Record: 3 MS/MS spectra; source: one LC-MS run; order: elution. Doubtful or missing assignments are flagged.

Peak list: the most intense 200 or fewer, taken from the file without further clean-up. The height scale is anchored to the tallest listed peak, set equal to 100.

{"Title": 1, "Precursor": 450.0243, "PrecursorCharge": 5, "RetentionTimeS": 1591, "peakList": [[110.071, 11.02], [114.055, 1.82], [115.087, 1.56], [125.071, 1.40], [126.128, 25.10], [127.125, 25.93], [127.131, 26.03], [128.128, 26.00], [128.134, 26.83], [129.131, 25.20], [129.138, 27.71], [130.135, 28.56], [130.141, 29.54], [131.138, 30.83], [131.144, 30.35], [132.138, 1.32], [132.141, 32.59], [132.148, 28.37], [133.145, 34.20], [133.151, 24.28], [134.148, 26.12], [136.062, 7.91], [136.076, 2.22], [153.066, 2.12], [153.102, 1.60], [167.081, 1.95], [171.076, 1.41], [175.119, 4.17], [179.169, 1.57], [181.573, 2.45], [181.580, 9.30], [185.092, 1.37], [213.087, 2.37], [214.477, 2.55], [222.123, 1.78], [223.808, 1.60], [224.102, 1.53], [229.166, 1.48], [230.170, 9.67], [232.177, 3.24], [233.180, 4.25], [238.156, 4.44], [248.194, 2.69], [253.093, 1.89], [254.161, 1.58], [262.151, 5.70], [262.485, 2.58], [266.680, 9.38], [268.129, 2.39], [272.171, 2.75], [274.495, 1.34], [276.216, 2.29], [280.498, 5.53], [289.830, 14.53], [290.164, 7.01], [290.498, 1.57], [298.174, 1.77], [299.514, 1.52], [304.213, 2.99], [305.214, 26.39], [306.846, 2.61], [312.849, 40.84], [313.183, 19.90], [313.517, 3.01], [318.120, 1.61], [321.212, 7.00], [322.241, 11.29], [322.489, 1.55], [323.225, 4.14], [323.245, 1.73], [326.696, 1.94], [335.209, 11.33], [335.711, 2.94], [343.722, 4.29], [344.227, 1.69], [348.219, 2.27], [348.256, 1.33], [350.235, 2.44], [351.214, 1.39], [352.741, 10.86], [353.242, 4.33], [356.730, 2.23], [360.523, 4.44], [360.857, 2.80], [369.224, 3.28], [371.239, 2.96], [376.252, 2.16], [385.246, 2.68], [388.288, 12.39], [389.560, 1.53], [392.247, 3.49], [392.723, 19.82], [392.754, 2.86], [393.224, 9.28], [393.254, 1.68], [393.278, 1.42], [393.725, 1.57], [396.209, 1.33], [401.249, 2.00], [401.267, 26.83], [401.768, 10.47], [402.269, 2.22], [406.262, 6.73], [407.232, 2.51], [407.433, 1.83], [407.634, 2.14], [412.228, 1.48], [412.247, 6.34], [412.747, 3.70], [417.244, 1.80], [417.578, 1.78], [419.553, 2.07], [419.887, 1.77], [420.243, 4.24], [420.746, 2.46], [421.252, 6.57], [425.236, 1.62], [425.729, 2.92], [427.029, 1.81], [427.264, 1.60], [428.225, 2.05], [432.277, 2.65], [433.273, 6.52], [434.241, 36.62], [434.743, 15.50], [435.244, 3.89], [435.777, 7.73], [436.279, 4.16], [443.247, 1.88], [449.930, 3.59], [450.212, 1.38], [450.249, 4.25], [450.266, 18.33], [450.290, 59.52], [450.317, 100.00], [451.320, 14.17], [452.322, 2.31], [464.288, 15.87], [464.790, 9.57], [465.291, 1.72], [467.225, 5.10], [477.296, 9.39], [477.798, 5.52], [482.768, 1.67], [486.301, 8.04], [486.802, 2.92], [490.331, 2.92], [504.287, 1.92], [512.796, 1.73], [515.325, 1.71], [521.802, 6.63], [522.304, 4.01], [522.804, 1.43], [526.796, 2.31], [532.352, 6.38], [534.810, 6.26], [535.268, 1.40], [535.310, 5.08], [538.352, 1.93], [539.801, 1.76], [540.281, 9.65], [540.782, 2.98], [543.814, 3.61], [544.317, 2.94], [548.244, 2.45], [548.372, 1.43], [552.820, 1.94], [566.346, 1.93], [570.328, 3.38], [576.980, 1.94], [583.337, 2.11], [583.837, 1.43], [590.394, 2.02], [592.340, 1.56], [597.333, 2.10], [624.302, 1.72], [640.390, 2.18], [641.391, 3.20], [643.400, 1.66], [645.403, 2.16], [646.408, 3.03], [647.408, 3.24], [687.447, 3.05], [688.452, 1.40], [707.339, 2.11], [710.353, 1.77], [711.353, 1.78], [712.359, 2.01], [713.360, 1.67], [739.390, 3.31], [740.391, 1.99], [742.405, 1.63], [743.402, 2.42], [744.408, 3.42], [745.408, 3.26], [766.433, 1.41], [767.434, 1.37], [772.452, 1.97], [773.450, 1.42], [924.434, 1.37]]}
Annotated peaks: 304.213 -> y2(2+), 352.741 -> y3(2+), 401.267 -> y4(2+), 376.252 -> b1, 532.352 -> b2, 266.680 -> b2(2+), 335.209 -> b3(2+), 223.808 -> b3(3+), 392.723 -> b4(2+), 262.151 -> b4(3+), 322.489 -> b5(3+), 590.394 -> y2-NH3, 687.447 -> y3-NH3, 392.754 -> y4-NH3(2+), 435.777 -> y5-H3PO4(2+), 486.301 -> y6-H3PO4(2+), 543.814 -> y7-H3PO4(2+), 592.340 -> y8-H3PO4(2+), 515.325 -> b2-NH3, 326.696 -> b3-NH3(2+), 766.433 -> b4-H2O, 434.241 -> b5-H3PO4(2+), 482.768 -> b6-H3PO4(2+), 540.281 -> b7-H3PO4(2+), 348.256 -> a1, 351.214 -> int(PPR), 110.071 -> immonium H, 305.214 -> tag ion, 126.128 -> tag reporter, 127.125 -> tag reporter, 127.131 -> tag reporter, 128.128 -> tag reporter, 128.134 -> tag reporter, 129.131 -> tag reporter, 129.138 -> tag reporter, 130.135 -> tag reporter, 130.141 -> tag reporter, 131.138 -> tag reporter, 131.144 -> tag reporter, 132.138 -> tag reporter, 132.141 -> tag reporter, 132.148 -> tag reporter, 133.145 -> tag reporter, 133.151 -> tag reporter, 134.148 -> tag reporter, 262.485 -> b4(3+) isotope, 335.711 -> b3(2+) isotope, 353.242 -> y3(2+) isotope, 393.224 -> b4(2+) isotope, 393.254 -> y4-NH3(2+) isotope, 393.725 -> b4(2+) 2nd isotope, 401.768 -> y4(2+) isotope, 402.269 -> y4(2+) 2nd isotope, 434.743 -> b5-H3PO4(2+) isotope, 435.244 -> b5-H3PO4(2+) 2nd isotope, 436.279 -> y5-H3PO4(2+) isotope, 486.802 -> y6-H3PO4(2+) isotope, 540.782 -> b7-H3PO4(2+) isotope, 544.317 -> y7-H3PO4(2+) isotope, 688.452 -> y3-NH3 isotope, 767.434 -> b4-H2O isotope
Best hit: [TMTpro]-ARHDT[Phospho]PDTS[Phospho]PPRK[TMTpro]
Reliability: 95%
Monoisotopic mass: 2245.0903 Da; Neutral mass: 2245.085 Da

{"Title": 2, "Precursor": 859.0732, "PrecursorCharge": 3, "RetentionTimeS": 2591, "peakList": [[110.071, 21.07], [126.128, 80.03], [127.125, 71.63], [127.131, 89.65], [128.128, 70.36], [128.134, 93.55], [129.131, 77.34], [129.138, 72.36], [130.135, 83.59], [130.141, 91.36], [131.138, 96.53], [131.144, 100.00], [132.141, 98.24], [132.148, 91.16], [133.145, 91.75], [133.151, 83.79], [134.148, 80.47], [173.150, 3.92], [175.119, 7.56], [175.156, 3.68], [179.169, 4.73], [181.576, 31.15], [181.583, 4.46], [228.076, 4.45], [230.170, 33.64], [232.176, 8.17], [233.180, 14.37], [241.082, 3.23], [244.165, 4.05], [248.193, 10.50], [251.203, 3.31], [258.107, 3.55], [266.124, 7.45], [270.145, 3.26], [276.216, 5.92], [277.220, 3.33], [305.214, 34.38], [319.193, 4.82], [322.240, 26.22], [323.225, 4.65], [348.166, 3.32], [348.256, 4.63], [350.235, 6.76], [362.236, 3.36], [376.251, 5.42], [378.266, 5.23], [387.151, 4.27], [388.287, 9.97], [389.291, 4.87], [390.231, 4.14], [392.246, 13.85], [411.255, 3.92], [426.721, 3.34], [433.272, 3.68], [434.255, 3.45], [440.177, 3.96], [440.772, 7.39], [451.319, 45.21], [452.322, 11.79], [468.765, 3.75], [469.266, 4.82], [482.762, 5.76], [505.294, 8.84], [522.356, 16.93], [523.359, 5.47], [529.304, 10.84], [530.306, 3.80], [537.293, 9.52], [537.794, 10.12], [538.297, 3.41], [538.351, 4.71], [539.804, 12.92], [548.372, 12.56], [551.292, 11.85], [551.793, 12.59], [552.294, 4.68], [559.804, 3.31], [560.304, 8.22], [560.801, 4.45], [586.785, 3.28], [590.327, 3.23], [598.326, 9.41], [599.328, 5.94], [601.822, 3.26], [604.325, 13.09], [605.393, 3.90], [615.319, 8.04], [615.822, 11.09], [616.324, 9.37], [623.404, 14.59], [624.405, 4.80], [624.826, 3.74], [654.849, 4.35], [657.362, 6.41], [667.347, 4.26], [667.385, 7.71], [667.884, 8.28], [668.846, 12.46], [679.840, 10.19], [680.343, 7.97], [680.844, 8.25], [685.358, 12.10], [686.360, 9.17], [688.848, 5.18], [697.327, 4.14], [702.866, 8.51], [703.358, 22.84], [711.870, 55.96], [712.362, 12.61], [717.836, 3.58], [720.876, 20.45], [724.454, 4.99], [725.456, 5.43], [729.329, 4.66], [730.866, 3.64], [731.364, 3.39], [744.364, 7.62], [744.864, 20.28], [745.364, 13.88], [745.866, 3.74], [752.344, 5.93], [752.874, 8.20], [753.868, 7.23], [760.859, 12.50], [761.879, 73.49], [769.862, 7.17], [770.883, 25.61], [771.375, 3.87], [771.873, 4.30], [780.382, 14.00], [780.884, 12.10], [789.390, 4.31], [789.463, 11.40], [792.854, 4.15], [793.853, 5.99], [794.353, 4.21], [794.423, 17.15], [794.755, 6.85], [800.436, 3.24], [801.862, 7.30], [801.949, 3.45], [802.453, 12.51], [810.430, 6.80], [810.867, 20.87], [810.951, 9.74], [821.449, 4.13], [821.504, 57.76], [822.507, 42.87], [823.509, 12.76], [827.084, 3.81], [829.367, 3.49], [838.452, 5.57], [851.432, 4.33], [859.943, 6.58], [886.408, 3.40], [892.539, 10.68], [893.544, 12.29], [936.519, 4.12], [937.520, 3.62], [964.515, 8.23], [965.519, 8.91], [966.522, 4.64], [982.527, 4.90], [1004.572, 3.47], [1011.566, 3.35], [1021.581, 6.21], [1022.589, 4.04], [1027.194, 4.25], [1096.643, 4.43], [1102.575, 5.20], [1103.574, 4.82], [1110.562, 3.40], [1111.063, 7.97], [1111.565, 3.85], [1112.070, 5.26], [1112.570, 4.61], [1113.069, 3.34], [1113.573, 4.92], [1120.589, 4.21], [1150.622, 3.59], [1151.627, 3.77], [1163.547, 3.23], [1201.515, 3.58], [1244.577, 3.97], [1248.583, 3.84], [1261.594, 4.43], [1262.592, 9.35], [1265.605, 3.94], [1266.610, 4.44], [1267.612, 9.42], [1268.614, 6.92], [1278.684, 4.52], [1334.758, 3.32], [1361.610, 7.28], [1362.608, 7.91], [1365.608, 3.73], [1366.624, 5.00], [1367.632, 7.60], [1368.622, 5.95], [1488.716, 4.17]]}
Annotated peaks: 451.319 -> y1, 522.356 -> y2, 623.404 -> y3, 724.454 -> y4, 821.504 -> y5, 411.255 -> y5(2+), 892.539 -> y6, 1021.581 -> y7, 1150.622 -> y8, 1278.684 -> y9, 392.246 -> b1, 529.304 -> b2, 605.393 -> y3-H2O, 598.326 -> b3-H3PO4, 685.358 -> b4-H3PO4, 110.071 -> immonium H, 305.214 -> tag ion, 126.128 -> tag reporter, 127.125 -> tag reporter, 127.131 -> tag reporter, 128.128 -> tag reporter, 128.134 -> tag reporter, 129.131 -> tag reporter, 129.138 -> tag reporter, 130.135 -> tag reporter, 130.141 -> tag reporter, 131.138 -> tag reporter, 131.144 -> tag reporter, 132.141 -> tag reporter, 132.148 -> tag reporter, 133.145 -> tag reporter, 133.151 -> tag reporter, 134.148 -> tag reporter, 452.322 -> y1 isotope, 523.359 -> y2 isotope, 530.306 -> b2 isotope, 599.328 -> b3-H3PO4 isotope, 624.405 -> y3 isotope, 686.360 -> b4-H3PO4 isotope, 822.507 -> y5 isotope, 823.509 -> y5 2nd isotope, 1022.589 -> y7 isotope, 1151.627 -> y8 isotope
Best hit: [TMTpro]-SHS[Phospho]SPS[Phospho]LHQEEAPTTAK[TMTpro]
Reliability: 55%
Other contenders: [TMTpro]-SHSS[Phospho]PS[Phospho]LHQEEAPTTAK[TMTpro] (confidence 40%)
Neutral mass: 2574.198 Da

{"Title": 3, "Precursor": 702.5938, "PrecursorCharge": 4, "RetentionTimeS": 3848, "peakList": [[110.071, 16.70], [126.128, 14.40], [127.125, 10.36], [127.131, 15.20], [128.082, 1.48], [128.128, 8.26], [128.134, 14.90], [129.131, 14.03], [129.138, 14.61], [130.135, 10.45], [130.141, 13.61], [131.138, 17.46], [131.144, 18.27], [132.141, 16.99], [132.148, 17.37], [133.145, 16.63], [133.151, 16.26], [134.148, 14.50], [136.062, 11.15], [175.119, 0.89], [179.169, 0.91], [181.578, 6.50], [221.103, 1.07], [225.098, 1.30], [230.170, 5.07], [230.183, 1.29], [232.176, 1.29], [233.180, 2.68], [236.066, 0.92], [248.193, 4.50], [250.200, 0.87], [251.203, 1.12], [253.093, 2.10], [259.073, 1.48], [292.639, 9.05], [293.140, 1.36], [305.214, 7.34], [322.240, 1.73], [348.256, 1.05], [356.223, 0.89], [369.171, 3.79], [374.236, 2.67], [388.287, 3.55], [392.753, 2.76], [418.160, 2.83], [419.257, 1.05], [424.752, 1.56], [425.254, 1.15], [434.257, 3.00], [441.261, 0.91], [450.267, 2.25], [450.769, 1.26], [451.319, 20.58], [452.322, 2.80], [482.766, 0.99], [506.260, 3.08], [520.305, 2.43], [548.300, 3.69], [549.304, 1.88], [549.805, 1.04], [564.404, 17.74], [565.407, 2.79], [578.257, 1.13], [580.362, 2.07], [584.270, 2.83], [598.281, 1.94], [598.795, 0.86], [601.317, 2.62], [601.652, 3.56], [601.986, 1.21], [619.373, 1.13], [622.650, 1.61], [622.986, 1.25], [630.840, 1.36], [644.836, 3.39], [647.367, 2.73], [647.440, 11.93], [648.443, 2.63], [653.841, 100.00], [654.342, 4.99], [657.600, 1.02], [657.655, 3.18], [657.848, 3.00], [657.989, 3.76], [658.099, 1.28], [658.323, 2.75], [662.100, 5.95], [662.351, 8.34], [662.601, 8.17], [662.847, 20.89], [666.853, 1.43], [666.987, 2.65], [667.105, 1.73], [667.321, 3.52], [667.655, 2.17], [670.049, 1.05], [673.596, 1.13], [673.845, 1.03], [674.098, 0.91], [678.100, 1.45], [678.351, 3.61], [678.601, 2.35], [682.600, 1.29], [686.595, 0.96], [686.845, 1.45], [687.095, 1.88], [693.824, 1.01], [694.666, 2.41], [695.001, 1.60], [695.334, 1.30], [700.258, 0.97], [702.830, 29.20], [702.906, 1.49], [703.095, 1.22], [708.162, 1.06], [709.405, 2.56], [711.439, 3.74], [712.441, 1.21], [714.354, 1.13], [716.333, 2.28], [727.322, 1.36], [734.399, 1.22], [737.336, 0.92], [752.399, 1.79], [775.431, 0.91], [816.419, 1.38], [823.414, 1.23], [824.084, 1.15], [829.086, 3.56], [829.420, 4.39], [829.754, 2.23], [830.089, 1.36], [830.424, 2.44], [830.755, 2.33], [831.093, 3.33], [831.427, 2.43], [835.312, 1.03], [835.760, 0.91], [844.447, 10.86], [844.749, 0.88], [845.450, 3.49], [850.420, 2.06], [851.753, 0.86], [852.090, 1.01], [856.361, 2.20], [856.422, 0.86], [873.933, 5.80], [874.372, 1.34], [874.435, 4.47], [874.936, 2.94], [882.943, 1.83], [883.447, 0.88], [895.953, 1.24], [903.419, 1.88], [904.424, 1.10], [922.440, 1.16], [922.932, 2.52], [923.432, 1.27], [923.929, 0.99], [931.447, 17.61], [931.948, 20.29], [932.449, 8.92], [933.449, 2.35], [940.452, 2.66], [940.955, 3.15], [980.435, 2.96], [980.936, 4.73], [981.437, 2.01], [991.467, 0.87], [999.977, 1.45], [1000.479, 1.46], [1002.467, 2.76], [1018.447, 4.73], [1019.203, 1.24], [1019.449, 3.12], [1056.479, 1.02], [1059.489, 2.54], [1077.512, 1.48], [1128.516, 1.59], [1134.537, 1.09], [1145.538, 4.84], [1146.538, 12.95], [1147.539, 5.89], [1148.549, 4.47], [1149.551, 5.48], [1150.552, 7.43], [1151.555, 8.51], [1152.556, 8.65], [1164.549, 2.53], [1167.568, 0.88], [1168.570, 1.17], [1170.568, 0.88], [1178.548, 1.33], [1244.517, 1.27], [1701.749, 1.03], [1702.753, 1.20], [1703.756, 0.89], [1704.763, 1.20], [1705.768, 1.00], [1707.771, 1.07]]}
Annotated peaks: 451.319 -> y1, 564.404 -> y2, 711.439 -> y3, 356.223 -> y3(2+), 424.752 -> y4(2+), 622.650 -> y12(3+), 434.257 -> b1, 548.300 -> b2, 647.367 -> b3, 775.431 -> b4, 980.435 -> b13(2+), 647.440 -> y3-CH4SO, 392.753 -> y4-CH4SO(2+), 844.447 -> b5-H3PO4, 1178.548 -> b7-NH3, 630.840 -> b8-H3PO4(2+), 816.419 -> b11-H3PO4(2+), 873.933 -> b12-H3PO4(2+), 931.447 -> b13-H3PO4(2+), 999.977 -> b14-H3PO4(2+), 520.305 -> a2, 619.373 -> a3, 678.100 -> precursor-H3PO4(4+), 686.595 -> precursor-CH4SO(4+), 110.071 -> immonium H, 305.214 -> tag ion, 126.128 -> tag reporter, 127.125 -> tag reporter, 127.131 -> tag reporter, 128.128 -> tag reporter, 128.134 -> tag reporter, 129.131 -> tag reporter, 129.138 -> tag reporter, 130.135 -> tag reporter, 130.141 -> tag reporter, 131.138 -> tag reporter, 131.144 -> tag reporter, 132.141 -> tag reporter, 132.148 -> tag reporter, 133.145 -> tag reporter, 133.151 -> tag reporter, 134.148 -> tag reporter, 425.254 -> y4(2+) isotope, 452.322 -> y1 isotope, 549.304 -> b2 isotope, 565.407 -> y2 isotope, 622.986 -> y12(3+) isotope, 648.443 -> y3-CH4SO isotope, 678.351 -> precursor-H3PO4(4+) isotope, 678.601 -> precursor-H3PO4(4+) 2nd isotope, 686.845 -> precursor-CH4SO(4+) isotope, 687.095 -> precursor-CH4SO(4+) 2nd isotope, 712.441 -> y3 isotope, 845.450 -> b5-H3PO4 isotope, 874.435 -> b12-H3PO4(2+) isotope, 874.936 -> b12-H3PO4(2+) 2nd isotope, 931.948 -> b13-H3PO4(2+) isotope, 932.449 -> b13-H3PO4(2+) 2nd isotope, 980.936 -> b13(2+) isotope, 981.437 -> b13(2+) 2nd isotope, 1000.479 -> b14-H3PO4(2+) isotope
Best hit: [TMTpro]-ENVQS[Phospho]PRYLEEDDHM[Oxidation]IK[TMTpro]
Reliability: 99%
Monoisotopic mass: 2806.3494 Da; Neutral mass: 2806.346 Da

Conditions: Sample: Mus musculus. The study asks how the Parkinson's disease-linked LRRK2 G2019S variant, and a kinase-dead D1994A mutant, change LRRK2 substrate phosphorylation in mouse bone marrow-derived macrophages after lysosomal damage. Wild-type and mutant macrophages, untreated or treated with LLOMe, were compared by TMTpro 16-plex proteomics and phosphoproteomics with four replicates per condition. Sample details: material: bone marrow-derived macrophages. Digest: trypsin. Acquired on Orbitrap Eclipse with HCD.